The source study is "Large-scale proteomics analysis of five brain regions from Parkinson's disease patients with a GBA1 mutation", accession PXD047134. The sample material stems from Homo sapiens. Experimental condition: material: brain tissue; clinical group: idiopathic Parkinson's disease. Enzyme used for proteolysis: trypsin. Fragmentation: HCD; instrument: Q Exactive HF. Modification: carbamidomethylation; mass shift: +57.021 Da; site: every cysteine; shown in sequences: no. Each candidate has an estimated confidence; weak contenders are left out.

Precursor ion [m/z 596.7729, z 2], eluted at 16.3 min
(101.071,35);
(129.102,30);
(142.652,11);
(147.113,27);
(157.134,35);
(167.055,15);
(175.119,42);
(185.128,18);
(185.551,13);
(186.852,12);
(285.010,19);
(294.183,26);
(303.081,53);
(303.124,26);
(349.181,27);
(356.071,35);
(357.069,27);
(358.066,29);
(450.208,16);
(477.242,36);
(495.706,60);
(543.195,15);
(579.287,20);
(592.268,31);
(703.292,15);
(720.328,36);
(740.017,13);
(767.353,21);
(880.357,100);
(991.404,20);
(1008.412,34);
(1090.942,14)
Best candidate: LAQCQDQSSR
Match confidence: 99%
Mods: only the fixed ones
Monoisotopic mass: 1191.5302 Da
Precursor error: +0.8 ppm
Explained intensity: 52%
Protein: Olfactomedin-like protein 3 (OLFML3, Q9NRN5)
Position in protein: 41-50
Residues the ladder does not order: L1-A2
Labelled peaks: 101.071 = imm Q, 157.134 = a2, 175.119 = y1, 185.128 = b2, 349.181 = y3, 477.242 = y4, 495.706 = y8-H2O++, 592.268 = y5, 703.292 = y6-NH3, 720.328 = y6, 880.357 = y7, 1008.412 = y8